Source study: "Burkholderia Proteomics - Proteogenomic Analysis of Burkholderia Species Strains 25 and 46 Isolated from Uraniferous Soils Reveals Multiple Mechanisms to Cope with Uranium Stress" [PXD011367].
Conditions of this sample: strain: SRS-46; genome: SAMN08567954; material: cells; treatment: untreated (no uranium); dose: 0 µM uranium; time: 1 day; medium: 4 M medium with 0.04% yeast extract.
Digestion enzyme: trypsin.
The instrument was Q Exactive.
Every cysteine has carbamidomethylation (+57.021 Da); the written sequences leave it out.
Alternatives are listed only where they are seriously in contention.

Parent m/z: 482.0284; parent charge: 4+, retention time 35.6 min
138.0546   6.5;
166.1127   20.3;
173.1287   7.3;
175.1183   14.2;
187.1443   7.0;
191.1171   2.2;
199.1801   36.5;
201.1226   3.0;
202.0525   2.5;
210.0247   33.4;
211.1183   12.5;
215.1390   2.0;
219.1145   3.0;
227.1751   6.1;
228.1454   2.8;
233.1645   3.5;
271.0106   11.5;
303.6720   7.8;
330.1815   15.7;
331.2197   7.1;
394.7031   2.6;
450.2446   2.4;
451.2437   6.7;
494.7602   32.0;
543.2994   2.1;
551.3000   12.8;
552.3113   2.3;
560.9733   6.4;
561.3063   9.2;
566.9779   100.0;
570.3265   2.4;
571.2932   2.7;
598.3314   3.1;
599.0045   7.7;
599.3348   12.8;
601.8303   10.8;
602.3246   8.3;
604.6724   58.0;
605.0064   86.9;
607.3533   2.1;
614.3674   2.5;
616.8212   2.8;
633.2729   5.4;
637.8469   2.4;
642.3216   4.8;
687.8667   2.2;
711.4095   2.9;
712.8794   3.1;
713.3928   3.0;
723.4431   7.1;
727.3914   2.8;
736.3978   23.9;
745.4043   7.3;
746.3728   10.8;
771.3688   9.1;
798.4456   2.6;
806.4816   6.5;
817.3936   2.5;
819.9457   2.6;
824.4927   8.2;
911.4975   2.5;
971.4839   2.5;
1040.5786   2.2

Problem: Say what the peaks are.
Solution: 566.98: y15+++, 605.01: y16+++ M+1, 604.67: y16+++, 199.18: a2, 494.76: y8++, 736.40: y13++, 166.11: y2++, 330.18: y5++, 175.12: y1, 551.30: y9++, 601.83: y10++, 771.37: y6-NH3, 824.49: b8, 173.13: int(LS-CO), 723.44: b7, 331.22: y2, 187.14: int(TL-CO), 451.24: y7++, 806.48: b8-H2O, 227.18: b2, 642.32: y5-NH3, 201.12: int(LS), 727.39: y13-H2O++, 228.15: int(AR), 571.29: y4-NH3, 394.70: y6++, 971.48: y8-NH3, 687.87: y12++, 543.30: y14+++, 215.14: int(TL)

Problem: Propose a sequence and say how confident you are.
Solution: LLARPTATLSLEAQERR (very strong)

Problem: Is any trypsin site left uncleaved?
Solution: Yes, 1; the enzyme did not cut after R16.

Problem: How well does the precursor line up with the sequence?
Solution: Calculation gives m/z 482.0286, hence an error of -0.5 ppm.

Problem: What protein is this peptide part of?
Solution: RNA polymerase-binding transcription factor DksA (dksA, A0A081V866, Burkholderia cepacia), residues 113 to 129; the same sequence is also encoded elsewhere (other genes: 1).